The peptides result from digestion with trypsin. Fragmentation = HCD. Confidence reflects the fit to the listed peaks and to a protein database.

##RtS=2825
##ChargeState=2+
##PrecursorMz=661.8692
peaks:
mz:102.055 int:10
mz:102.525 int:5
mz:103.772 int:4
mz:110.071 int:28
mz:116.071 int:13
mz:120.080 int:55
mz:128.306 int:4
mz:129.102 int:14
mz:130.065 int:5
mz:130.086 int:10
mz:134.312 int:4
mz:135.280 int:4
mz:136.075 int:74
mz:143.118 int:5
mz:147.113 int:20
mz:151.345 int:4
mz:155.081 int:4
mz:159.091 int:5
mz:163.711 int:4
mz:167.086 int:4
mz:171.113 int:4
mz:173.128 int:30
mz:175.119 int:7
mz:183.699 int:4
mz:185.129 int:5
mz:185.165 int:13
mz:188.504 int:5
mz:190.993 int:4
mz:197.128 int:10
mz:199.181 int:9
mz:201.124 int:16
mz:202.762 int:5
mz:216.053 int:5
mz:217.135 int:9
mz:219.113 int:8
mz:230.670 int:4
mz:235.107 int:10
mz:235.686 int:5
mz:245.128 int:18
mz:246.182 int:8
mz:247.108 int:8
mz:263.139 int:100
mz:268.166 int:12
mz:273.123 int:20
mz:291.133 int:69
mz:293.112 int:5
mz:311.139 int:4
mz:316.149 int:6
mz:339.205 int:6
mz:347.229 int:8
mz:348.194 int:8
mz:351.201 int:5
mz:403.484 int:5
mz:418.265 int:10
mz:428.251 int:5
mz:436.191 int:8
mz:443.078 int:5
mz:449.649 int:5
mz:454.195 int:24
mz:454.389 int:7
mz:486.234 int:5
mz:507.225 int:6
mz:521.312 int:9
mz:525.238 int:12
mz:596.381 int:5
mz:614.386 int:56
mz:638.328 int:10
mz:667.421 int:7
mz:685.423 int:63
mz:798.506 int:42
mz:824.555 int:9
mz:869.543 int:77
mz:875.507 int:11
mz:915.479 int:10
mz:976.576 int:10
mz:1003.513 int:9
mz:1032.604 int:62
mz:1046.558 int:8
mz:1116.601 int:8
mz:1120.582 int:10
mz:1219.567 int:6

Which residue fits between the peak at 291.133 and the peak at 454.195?
The gap equals 163.062 and corresponds to tyrosine (Y), which has a residue mass of 163.063.

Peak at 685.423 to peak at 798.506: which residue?
The spacing comes out at 113.083. That corresponds to leucine or isoleucine (L/I), residue mass 113.084.

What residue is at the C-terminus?
It is lysine (K).

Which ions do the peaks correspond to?
147.11 -> y1 +K; 246.18 -> y2 +V; 347.23 -> y3 +T; 418.27 -> y4 +A; 614.39 -> y6 +PV; 685.42 -> y7 +A; 798.51 -> y8 +L; 869.54 -> y9 +A; 1032.60 -> y10 +Y; 291.13 -> b2 +[Acetyl]-TF; 454.20 -> b3 +Y; 525.24 -> b4 +A; 129.10 -> y1-H2O; 130.09 -> y1-NH3; 596.38 -> y6-H2O; 273.12 -> b2-H2O; 436.19 -> b3-H2O; 507.23 -> b4-H2O; 116.07 -> a1; 263.14 -> a2; 143.12 -> int(VA-CO); 171.11 -> int(VA); 173.13 -> int(TV-CO); 185.13 -> int(AL); 197.13 -> int(PV); 201.12 -> int(TV); 235.11 -> int(YA); 268.17 -> int(APV); 311.14 -> int(FY); 120.08 -> immonium F; 136.08 -> immonium Y

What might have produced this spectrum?
[Acetyl]-TFYALAPVATVK
Confidence in the match: 99%

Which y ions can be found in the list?
y1, y2, y3, y4, y6, y7, y8, y9 and y10.

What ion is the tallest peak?
The ion at m/z 263.139 is a2, corresponding to the first 2 residues (TF), charge 1+, minus CO.

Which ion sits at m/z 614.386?
For m/z 614.386, the assignment is y6: the last 6 residues (PVATVK), charge 1+.

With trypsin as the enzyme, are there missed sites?
Count: 0.